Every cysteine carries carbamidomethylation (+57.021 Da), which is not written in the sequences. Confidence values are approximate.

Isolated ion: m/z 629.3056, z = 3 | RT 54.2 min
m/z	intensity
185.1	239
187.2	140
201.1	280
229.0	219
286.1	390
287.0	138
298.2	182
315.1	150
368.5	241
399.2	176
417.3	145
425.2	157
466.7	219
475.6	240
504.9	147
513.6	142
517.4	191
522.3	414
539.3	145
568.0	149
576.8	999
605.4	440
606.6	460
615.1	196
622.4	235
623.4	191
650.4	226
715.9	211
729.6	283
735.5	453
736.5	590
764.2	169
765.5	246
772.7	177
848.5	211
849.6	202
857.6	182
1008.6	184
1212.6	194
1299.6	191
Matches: {"IDINMSGFNETDDLK[Label:13C(6)15N(2)]R[Label:13C(6)15N(4)]": 0.99}
Error: -3.0 ppm
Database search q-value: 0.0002
Organism: Homo sapiens
Neutral mass: 1884.895 Da
Order not fixed by the main ion series: I1-D2, G7-F8, N9-E10, T11-K15
Annotation:
mz,ion
185.1,y(1)
201.1,a(2)
229.0,b(2)
417.3,y(3)-NH3
504.9,y(8)²⁺
606.6,y(10)²⁺
650.4,y(11)²⁺
715.9,y(12)²⁺
765.5,y(6)
772.7,y(13)²⁺
1008.6,y(8)
1212.6,y(10)
1299.6,y(11)

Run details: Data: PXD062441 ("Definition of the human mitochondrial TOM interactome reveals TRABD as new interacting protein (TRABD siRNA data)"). The sample comes from Homo sapiens. Sample details: strain: HEK293 Flp-In T-REx; material: whole cell lysate; medium: SILAC DMEM high glucose with 10% dialyzed FBS; time: 72 h after siRNA transfection; silac mix: TRABD siRNA versus non-targeting siRNA. Digestion enzyme: trypsin. Measured on Orbitrap Ascend (HCD). Expect fragment mass errors of up to 0.5 m/z.